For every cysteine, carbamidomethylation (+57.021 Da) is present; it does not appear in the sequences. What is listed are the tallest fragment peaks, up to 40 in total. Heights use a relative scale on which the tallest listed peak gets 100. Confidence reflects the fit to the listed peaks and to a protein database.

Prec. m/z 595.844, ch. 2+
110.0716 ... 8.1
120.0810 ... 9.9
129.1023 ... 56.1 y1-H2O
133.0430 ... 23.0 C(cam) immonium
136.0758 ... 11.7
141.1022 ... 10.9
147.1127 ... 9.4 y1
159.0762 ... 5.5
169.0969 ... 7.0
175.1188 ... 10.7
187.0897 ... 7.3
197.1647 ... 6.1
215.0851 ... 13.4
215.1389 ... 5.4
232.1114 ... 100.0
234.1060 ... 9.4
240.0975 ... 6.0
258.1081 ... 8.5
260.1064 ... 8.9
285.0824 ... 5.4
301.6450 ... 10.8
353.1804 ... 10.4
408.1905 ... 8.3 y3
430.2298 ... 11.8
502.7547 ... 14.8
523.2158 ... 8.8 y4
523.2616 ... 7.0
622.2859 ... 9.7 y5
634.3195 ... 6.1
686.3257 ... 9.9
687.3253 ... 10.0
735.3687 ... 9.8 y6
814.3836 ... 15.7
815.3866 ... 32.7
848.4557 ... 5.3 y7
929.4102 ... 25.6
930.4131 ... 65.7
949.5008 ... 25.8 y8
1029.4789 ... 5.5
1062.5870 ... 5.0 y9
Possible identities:
- KITLIVDCTK, 0.90
Mods: only the fixed ones
Formula: C52H95N13O16S
Precursor neutral mass: 1189.673 Da

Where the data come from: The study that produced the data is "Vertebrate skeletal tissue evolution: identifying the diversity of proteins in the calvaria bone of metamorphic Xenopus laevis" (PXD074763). Sample organism: Xenopus laevis. Conditions of this sample: material: calvaria bone (frontoparietal); time: stage NF60 (metamorphic tadpole). The sample was digested using trypsin. Acquisition: HCD on Q Exactive HF-X.